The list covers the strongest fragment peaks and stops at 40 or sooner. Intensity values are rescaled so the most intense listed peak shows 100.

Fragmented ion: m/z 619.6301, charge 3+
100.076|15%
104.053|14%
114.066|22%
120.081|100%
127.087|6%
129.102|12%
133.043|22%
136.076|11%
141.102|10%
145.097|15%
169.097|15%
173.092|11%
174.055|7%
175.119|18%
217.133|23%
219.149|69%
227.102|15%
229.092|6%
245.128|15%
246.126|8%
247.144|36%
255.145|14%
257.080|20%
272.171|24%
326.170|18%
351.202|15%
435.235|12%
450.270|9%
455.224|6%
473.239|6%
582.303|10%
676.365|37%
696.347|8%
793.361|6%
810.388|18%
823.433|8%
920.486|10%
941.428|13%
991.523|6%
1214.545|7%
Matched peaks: 175.119 -> y1 +R, 272.171 -> y2 +P, 435.235 -> y3 +Y, 582.303 -> y4 +F, 696.347 -> y5 +N, 810.388 -> y6 +N, 941.428 -> y7 +M, 1214.545 -> y9 +C(+57.02)L, 173.092 -> b2 +AT, 255.145 -> y2-NH3, 793.361 -> y6-NH3, 145.097 -> a2, 229.092 -> internal NN, 104.053 -> immonium M, 120.081 -> immonium F, 133.043 -> immonium C(cam), 136.076 -> immonium Y
Plausible peptides:
1) ATGGASVVC(+57.02)LMNNFYPR, probability 0.99
Mods: carbamidomethylation on C9
Monoisotopic mass: 1855.8709 Da
Precursor mass error: -1.3 ppm
Bonds covered: 9 of 16
Measured neutral mass: 1855.868 Da

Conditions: Species: Rattus norvegicus. The sample: method: nanoLC-MS/MS, data-dependent acquisition, label-free. The protease here was trypsin.